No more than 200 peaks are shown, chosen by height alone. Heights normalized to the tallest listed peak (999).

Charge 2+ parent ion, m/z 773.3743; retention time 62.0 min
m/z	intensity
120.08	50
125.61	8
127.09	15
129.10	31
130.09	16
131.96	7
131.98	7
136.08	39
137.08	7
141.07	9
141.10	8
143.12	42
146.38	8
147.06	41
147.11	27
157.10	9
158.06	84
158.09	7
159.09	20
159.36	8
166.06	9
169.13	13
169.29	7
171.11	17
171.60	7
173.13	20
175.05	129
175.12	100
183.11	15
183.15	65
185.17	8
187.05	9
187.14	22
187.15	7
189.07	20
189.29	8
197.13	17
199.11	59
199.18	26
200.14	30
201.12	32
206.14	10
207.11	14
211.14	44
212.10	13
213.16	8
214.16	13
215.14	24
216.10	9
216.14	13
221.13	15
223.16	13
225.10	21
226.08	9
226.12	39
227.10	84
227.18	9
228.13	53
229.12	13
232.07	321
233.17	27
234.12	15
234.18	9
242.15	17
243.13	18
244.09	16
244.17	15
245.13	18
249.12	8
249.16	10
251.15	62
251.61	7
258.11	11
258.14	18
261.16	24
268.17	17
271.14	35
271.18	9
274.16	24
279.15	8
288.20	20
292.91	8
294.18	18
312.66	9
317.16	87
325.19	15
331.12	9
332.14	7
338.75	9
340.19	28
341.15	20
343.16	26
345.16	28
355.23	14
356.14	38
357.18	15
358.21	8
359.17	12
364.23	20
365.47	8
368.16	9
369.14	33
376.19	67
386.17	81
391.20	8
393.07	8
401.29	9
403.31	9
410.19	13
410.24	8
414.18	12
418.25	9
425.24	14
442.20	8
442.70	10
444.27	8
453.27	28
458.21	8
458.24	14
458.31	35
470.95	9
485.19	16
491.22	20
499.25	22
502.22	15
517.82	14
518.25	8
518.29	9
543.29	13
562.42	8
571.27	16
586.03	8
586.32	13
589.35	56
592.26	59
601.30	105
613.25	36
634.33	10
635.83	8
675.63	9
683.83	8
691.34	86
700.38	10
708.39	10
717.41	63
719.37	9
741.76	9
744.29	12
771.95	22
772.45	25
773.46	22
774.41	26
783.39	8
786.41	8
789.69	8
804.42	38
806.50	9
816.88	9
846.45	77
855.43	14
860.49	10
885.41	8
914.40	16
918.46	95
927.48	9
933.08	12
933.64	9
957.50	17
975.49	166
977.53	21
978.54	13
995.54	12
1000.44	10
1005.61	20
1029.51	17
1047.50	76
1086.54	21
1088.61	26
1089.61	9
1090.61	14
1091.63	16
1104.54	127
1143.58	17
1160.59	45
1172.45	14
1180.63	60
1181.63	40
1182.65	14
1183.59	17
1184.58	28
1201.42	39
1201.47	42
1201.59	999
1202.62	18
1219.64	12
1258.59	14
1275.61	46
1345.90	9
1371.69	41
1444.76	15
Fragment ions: 175.12: y(1)+, 288.20: y(2)+, 401.29: y(3)+, 458.31: y(4)+, 589.35: y(5)+, 717.41: y(6)+, 846.45: y(7)+, 975.49: y(8)+, 1104.54: y(9)+, 1201.59: y(10)+, 601.30: y(10)++, 1371.69: y(12)+, 175.05: b(1)+, 232.07: b(2)+, 345.16: b(3)+, 158.09: y(1)-NH3+, 271.18: y(2)-NH3+, 700.38: y(6)-NH3+, 147.06: a(1)+, 317.16: a(3)+, 143.12: internal-GI-CO, 171.11: internal-GI, 183.15: internal-IP-CO, 189.07: internal-MG, 199.11: internal-PE-CO, 199.18: internal-LL-CO, 211.14: internal-IP, 227.10: internal-PE, 227.18: internal-LL, 258.11: internal-EQ, 268.17: internal-GIP, 340.19: internal-IPE, 356.14: internal-PEE, 485.19: internal-PEEE, 613.25: internal-PEEEQ, 744.29: internal-PEEEQM
Match: [+43.0058]-MGIPEEEQMGLLR (99%)
Molecular formula: C64H108N18O22S2 | Intensity explained: 49% | Bonds covered: 12 of 12 | Protein match: Myosin-9 (MYH9, P35579) | Protein positions: 329-341 | Species: Homo sapiens | Neutral mass: 1544.734 Da

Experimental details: Source species: Homo sapiens. Experimental condition: clinical group: histologically normal; time: adult; material: monocytes; extract: basic reversed-phase peptide fractionation; method: basic reversed-phase fractionation, LTQ Orbitrap Elite; fraction: 06. Peptides were fragmented with HCD.